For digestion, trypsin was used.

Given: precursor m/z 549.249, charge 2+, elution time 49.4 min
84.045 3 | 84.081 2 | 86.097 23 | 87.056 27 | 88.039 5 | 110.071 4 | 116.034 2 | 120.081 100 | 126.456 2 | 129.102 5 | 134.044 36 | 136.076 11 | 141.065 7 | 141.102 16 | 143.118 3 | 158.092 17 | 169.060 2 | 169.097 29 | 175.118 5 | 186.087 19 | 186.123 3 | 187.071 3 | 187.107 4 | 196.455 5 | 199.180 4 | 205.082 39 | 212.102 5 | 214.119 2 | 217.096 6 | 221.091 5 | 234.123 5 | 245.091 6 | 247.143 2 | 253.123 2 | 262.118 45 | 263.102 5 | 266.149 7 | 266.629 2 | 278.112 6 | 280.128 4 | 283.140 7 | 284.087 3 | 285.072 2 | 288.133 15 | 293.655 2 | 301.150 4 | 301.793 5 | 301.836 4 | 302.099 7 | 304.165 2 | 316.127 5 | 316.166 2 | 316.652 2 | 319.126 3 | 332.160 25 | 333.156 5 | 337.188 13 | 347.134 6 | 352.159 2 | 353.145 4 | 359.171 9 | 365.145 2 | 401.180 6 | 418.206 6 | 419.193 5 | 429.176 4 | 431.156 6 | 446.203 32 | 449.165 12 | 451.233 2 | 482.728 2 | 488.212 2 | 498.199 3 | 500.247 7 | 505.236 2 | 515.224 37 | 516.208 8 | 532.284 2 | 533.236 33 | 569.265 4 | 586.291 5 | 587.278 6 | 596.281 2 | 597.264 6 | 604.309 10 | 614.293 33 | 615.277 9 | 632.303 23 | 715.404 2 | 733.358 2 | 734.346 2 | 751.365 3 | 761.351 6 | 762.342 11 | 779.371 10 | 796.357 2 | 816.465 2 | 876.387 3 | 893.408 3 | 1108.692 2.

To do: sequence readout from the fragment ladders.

At charge 2+, a precursor m/z of 549.249 gives a neutral mass of 1096.483 Da.

y-ion series, C-terminus onward, starting at 19.018 (water plus a proton):
y1 134.044: +115.026 = D
y2 205.082: +71.038 = A
y3 319.126: +114.044 = N
Remaining mass between the last y ion and MH+: 778.36 = unidentified residues

b series read N-terminus first; origin at a proton (1.007):
b2 169.097: +168.090 = possibly A + P
b3 332.160: +163.063 = Y
b4 446.203: +114.043 = N
b5 533.236: +87.033 = S
b6 632.303: +99.067 = V
b7 779.371: +147.068 = F
b8 893.408: +114.037 = N
Last b ion to MH+ minus water: 186.07 = possibly W, or A + D, or E + G

These steps get as far as <168.090>YNSVFNAD, leaving the gaps open.

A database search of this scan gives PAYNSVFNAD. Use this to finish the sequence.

The gap of 168.090 is PA, calculated 168.090.
Whole peptide: calculated 1096.483 Da, measured 1096.483.

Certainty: firm, 99%
Fragment annotation:
- 134.044: y1
- 205.082: y2
- 319.126: y3
- 169.097: b2
- 332.160: b3
- 446.203: b4
- 533.236: b5
- 632.303: b6
- 779.371: b7
- 893.408: b8
- 116.034: y1-H2O
- 187.071: y2-H2O
- 302.099: y3-NH3
- 449.165: y4-NH3
- 429.176: b4-NH3
- 515.224: b5-H2O
- 516.208: b5-NH3
- 614.293: b6-H2O
- 615.277: b6-NH3
- 762.342: b7-NH3
- 876.387: b8-NH3
- 141.102: a2
- 304.165: a3
- 418.206: a4
- 505.236: a5
- 604.309: a6
- 158.092: int. NA-CO
- 186.087: int. NA
- 187.107: int. SV
- 234.123: int. FN-CO
- 247.143: int. VF
- 262.118: int. FN
- 278.112: int. YN
- 283.140: int. NSV-H2O
- 301.150: int. NSV
- 333.156: int. FNA
- 347.134: int. YNS-H2O
- 365.145: int. YNS
- 87.056: immonium N
- 88.039: immonium D
- 120.081: immonium F
- 136.076: immonium Y